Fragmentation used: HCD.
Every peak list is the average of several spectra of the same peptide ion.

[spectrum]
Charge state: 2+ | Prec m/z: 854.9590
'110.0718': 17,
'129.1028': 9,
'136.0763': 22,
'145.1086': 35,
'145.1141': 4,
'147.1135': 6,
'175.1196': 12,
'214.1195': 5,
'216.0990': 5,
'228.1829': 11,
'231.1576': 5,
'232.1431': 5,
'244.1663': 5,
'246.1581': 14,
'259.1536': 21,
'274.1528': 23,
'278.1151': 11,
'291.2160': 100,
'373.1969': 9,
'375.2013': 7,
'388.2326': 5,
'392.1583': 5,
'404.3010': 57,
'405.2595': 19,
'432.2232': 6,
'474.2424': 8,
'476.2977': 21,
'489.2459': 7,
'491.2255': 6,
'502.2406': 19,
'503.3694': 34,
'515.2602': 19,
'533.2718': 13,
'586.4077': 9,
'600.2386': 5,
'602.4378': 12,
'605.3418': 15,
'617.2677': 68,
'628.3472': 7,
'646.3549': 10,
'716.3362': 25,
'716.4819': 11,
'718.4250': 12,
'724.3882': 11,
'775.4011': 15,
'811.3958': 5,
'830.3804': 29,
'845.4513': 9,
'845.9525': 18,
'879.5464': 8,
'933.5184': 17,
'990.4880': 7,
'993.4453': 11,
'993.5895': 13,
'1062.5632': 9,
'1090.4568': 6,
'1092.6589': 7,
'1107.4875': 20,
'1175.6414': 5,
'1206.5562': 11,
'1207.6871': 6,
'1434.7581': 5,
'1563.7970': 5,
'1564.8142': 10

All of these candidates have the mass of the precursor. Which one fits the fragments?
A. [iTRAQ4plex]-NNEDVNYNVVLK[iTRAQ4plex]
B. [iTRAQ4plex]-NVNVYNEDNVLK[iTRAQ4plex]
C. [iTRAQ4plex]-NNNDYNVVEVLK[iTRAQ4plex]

A, sequence [iTRAQ4plex]-NNEDVNYNVVLK[iTRAQ4plex].

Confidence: 99%
Marked peaks:
- 291.2160: y1
- 404.3010: y2
- 503.3694: y3
- 602.4378: y4
- 716.4819: y5
- 879.5464: y6
- 993.5895: y7
- 1092.6589: y8
- 1207.6871: y9
- 259.1536: b1
- 373.1969: b2
- 502.2406: b3
- 617.2677: b4
- 716.3362: b5
- 830.3804: b6
- 993.4453: b7
- 1107.4875: b8
- 1206.5562: b9
- 600.2386: b4-NH3
- 1090.4568: b8-NH3
- 231.1576: a1
- 474.2424: a3
- 845.9525: p-H2O^2+
- 214.1195: internal-VN
- 278.1151: internal-NY
- 392.1583: internal-NYN
- 491.2255: internal-VNYN
- 136.0763: imm Y
- 145.1086: intact tag